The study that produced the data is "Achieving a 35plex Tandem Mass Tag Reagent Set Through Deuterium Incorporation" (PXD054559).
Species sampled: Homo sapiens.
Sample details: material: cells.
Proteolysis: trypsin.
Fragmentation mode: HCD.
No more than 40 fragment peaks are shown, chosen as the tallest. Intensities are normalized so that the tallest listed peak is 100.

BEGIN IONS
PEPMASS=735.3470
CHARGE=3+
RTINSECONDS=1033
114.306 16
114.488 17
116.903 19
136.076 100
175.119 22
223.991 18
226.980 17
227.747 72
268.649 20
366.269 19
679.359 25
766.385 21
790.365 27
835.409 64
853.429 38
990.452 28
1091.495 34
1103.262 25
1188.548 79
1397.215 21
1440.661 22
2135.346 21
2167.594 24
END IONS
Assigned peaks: [(175.119, "y1+"), (790.365, "y7+"), (990.452, "y9+"), (1091.495, "y10+"), (1188.548, "y11+"), (679.359, "b4+"), (766.385, "b5+"), (853.429, "b6+"), (835.409, "b6-H2O+"), (136.076, "imm Y")]
Top candidate: [+304.2071]-ASSESSYPTAESQAEAER - highly likely
Mods: a TMTpro tag on the N-terminus; Chemical formula: C84[13C]7H143N23[15N]2O38; Theoretical neutral mass: 2203.0201 Da; Precursor mass error: -0.4 ppm; Matched intensity: 58%; Bond coverage: 8 of 17; From protein: mRNA export factor GLE1 (GLE1, Q53GS7); Observed mass: 2203.019 Da